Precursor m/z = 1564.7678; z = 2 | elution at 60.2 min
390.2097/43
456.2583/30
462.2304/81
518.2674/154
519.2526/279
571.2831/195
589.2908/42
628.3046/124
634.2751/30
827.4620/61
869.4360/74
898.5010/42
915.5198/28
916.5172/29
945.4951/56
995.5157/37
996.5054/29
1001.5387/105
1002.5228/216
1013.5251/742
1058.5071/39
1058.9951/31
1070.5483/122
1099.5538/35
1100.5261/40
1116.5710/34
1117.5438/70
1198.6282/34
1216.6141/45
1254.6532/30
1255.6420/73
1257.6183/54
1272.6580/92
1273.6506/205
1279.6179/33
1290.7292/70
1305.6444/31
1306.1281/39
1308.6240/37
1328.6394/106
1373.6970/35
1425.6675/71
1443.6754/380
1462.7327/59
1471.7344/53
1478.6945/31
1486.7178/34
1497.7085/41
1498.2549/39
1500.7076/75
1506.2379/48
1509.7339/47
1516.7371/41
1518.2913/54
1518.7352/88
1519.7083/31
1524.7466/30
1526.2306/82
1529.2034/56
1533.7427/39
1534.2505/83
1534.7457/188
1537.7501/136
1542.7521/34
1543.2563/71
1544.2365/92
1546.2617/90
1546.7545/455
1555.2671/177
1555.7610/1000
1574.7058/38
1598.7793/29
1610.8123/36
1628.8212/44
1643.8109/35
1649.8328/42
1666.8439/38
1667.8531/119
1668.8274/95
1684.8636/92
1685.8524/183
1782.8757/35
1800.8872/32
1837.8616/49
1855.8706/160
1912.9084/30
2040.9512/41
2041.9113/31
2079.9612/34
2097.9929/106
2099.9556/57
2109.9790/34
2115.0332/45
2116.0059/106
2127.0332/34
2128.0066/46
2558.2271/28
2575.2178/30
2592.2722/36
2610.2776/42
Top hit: GELRDTILDWEDSLPDRDLALADE[Carbamidomethyl]ASR - 35%
Precursor neutral mass: 3127.521 Da
Assigned peaks: {"b4": 456.26, "y4": 519.25, "b5": 571.28, "y5": 634.28, "b8": 898.50, "b9-H2O": 995.52, "b9-NH3": 996.51, "y9": 1002.52, "b9": 1013.53, "y18++": 1058.51, "y10-H2O": 1099.55, "y10-NH3": 1100.53, "y10": 1117.54, "y11-H2O": 1255.64, "y11": 1273.65, "y22++": 1279.62, "b23++": 1305.64, "b11": 1328.64, "b12-H2O": 1425.67, "b12": 1443.68, "y25-H2O++": 1462.73, "y25++": 1471.73, "precursor-H2O++": 1555.76, "b14": 1643.81, "y15-H2O": 1667.85, "y15-NH3": 1668.83, "y15": 1685.85, "y16-H2O": 1782.88, "y16": 1800.89, "b16-H2O": 1837.86, "b16": 1855.87, "y17-NH3": 1912.91, "y18-H2O": 2097.99, "b18-NH3": 2109.98, "y18": 2116.01, "b18": 2127.03, "y22": 2558.23, "b23-H2O": 2592.27, "b23": 2610.28}

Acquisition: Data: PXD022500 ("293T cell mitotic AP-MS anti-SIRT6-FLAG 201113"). The sample under study is from Homo sapiens. The digestion used trypsin. Fragmentation was carried out by HCD, with Q Exactive HF as the instrument.